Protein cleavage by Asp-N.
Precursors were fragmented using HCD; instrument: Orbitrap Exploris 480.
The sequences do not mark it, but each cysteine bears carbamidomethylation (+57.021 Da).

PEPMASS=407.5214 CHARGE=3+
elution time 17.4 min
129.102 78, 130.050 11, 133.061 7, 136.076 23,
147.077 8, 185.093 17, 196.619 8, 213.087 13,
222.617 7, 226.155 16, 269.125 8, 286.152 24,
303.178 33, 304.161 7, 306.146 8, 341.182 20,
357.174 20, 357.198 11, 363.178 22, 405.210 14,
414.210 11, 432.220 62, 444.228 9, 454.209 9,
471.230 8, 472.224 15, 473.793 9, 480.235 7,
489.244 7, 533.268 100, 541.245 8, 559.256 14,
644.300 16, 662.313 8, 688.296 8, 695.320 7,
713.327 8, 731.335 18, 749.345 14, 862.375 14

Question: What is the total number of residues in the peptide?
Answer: 10 residues in total.

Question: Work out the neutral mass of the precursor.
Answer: Multiplying (m/z − 1.00728) by 3 gives a neutral mass of 1219.542 Da.

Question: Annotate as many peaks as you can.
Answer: 130.050 [y1-NH3]; 147.077 [y1]; 185.093 [a2]; 213.087 [b2]; 226.155 [internal PK]; 286.152 [y2-NH3]; 303.178 [y2]; 341.182 [b3]; 357.198 [internal PKM]; 414.210 [y3-H2O]; 432.220 [y3]; 444.228 [a4]; 454.209 [b4-H2O]; 472.224 [b4]; 533.268 [y4]; 541.245 [b5-H2O]; 559.256 [b5]; 644.300 [y5-H2O]; 662.313 [y5]; 688.296 [b6]; 731.335 [y6-H2O]; 749.345 [y6]; 862.375 [y7-H2O]

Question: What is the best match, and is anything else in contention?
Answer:
  DPKMSETERQ (prob. 0.90)

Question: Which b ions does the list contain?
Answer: b2, b3, b4, b5 and b6.

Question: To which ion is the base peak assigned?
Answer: The annotation at m/z 533.268 is y4, which stands for the last 4 residues (TERQ), charge 1+.